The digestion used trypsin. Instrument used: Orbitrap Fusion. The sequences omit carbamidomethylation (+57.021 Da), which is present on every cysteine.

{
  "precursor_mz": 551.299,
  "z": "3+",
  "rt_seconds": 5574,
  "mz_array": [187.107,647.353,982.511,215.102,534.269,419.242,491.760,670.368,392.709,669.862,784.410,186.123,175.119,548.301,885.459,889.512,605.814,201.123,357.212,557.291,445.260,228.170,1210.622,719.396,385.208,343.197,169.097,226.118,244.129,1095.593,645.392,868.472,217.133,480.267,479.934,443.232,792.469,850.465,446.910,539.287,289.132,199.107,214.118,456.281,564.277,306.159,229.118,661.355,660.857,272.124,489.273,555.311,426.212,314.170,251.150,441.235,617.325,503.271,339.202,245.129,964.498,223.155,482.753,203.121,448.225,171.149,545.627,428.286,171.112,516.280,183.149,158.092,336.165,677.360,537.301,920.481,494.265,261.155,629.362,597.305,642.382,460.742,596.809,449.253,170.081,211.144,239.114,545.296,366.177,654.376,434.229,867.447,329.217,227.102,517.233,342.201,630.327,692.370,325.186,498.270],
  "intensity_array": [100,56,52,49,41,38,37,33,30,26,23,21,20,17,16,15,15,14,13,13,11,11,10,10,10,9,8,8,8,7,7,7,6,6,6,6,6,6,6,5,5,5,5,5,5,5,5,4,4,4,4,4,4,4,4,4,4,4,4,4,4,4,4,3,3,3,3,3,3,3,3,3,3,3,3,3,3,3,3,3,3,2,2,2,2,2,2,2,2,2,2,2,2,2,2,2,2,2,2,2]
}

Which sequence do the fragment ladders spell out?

The precursor ion (m/z 551.299, charge 3+) has a neutral mass of 1650.875 Da.

y ions, from the C-terminus, starting at water plus a proton (19.018):
y1 175.119: +156.101 = R
y2 306.159: +131.040 = M
y3 419.242: +113.083 = L/I
y4 534.269: +115.027 = D
y5 647.353: +113.084 = L/I
y6 784.410: +137.057 = H
y7 885.459: +101.049 = T
y8 982.511: +97.052 = P
y9 1095.593: +113.082 = L/I
y10 1210.622: +115.029 = D
MH+ exceeds the last y ion by 441.26, corresponding to a gap (residues unknown)

b series, read from the N-terminus, starting from a proton (1.007):
b2 215.102: +214.095 = a gap that may be D + V (this step gives no order)
b3 314.170: +99.068 = V
b5 557.291: +243.121 = a gap that may be D + K, or R + S (this step gives no order)
b? 868.472: +311.181 = a gap (residues unknown)

Given the precursor mass, the b ion at 314.170 and the y ion at 1210.622 break bonds that are 128.10 apart: K

Sequence with mass gaps: <gap 214.095>VKDLPTHLDLMR. Each L may be isoleucine.

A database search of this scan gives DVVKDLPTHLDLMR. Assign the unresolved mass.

Gap 214.095 -> DV (214.095)
Peptide mass: 1650.876 Da (calculated).

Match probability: 0.99
Fragment matches: 187.107 a2+; 647.353 y5+; 982.511 y8+; 215.102 b2+; 534.269 y4+; 419.242 y3+; 491.760 y8++; 670.368 y11++ 13C; 392.709 y6++; 669.862 y11++; 784.410 y6+; 175.119 y1+; 548.301 y9++; 885.459 y7+; 605.814 y10++; 201.123 int(DL-CO); 357.212 int(KDL); 557.291 b5+; 228.170 int(VK); 1210.622 y10+; 719.396 y12++; 343.197 int(VKD); 244.129 int(KD); 1095.593 y9+; 868.472 b8+; 480.267 y12+++ 13C; 479.934 y12+++; 443.232 y7++; 850.465 b8-H2O+; 446.910 y11+++; 289.132 y2-NH3+; 199.107 int(PT); 456.281 int(VKDL); 564.277 int(PTHLD); 306.159 y2+; 229.118 int(DL); 661.355 y11-H2O++ 13C; 660.857 y11-H2O++; 314.170 b3+; 251.150 int(HL); 617.325 b11++; 503.271 b9++; 245.129 int(LM); 964.498 y8-H2O+; 223.155 int(HL-CO); 482.753 y8-H2O++; 545.627 precursor-NH3+++; 171.112 int(PT-CO); 183.149 int(LP-CO); 158.092 y1-NH3+; 336.165 int(PTH); 677.360 int(PTHLDL); 494.265 b9-H2O++; 597.305 y10-NH3++; 596.809 y10-H2O++; 211.144 int(LP); 239.114 int(TH); 545.296 precursor-H2O+++; 366.177 int(HLD); 434.229 y7-H2O++; 867.447 y7-H2O+; 342.201 int(LDL); 630.327 y5-NH3+